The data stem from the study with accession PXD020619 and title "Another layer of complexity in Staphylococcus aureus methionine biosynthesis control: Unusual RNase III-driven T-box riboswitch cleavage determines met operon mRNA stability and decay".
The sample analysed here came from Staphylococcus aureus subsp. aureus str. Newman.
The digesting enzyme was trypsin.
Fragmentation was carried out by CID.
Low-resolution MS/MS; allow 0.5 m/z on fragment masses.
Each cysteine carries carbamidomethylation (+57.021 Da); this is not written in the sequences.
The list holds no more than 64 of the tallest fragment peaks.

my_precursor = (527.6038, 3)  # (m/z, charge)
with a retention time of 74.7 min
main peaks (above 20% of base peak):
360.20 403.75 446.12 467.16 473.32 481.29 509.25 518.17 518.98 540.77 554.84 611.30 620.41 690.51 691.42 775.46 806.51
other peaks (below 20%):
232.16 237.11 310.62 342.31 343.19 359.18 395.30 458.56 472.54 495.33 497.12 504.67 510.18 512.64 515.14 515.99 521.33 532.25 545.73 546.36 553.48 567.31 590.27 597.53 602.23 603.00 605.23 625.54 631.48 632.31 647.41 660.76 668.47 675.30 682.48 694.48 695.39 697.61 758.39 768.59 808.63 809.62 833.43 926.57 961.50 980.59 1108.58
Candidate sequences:
1) AKFENGQWFIQGR 0.99
PTMs: none
Elemental formula: C73H105N21O19
Explained intensity: 47%
Bond coverage: 8 of 12
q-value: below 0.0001
Protein's organism: Staphylococcus aureus
Precursor neutral mass: 1579.790 Da
Interpreted peaks: 232.16 y2, 237.11 y4++, 342.31 y3-H2O, 343.19 y3-NH3, 360.20 y3, 403.75 y6++, 473.32 y4, 481.29 b8++, 553.48 y9++, 554.84 b9++, 590.27 b5, 611.30 b10++, 620.41 y5, 647.41 b6, 675.30 b11++, 682.48 y11-H2O++, 758.39 b7-NH3, 775.46 b7, 806.51 y6, 961.50 b8, 1108.58 b9